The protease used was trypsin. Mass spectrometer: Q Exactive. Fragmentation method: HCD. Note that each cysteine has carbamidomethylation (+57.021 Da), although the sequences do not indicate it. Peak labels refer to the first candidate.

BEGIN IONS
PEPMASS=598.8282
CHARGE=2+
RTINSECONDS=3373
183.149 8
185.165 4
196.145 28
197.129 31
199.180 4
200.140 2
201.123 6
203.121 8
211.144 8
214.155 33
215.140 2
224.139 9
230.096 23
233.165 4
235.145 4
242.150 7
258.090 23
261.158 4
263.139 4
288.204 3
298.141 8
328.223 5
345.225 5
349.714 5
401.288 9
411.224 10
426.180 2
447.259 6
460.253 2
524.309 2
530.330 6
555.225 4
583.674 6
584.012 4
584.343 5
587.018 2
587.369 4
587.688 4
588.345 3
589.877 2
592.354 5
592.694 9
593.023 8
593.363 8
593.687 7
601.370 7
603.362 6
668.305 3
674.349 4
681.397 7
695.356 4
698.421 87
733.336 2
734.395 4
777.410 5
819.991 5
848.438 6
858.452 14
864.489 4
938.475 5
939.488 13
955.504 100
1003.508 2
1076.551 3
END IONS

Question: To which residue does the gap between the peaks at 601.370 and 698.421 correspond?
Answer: Spacing 97.051 -> proline (P), residue mass 97.053.

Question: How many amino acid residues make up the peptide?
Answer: Peptide length = 10 residues.

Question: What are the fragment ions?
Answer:
| m/z | ion |
|---|---|
| 288.204 | y2 |
| 401.288 | y3 |
| 530.330 | y4 |
| 601.370 | y5 |
| 698.421 | y6 |
| 349.714 | y6^2 |
| 858.452 | y7 |
| 955.504 | y8 |
| 242.150 | b2 |
| 584.343 | y5-NH3 |
| 681.397 | y6-NH3 |
| 938.475 | y8-NH3 |
| 224.139 | b2-H2O |
| 214.155 | a2 |
| 183.149 | int. LP-CO |
| 211.144 | int. LP |
| 230.096 | int. PC-CO |
| 258.090 | int. PC |
| 298.141 | int. PAE |
| 411.224 | int. PAEL |
| 426.180 | int. PCPA |
| 524.309 | int. PAELL |
| 555.225 | int. PCPAE |
| 668.305 | int. PCPAEL |

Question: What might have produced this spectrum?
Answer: QLPCPAELLR
Est. probability: 0.99

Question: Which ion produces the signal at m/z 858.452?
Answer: Peak at m/z 858.452, assigned y7: the last 7 residues (CPAELLR), charge 1+.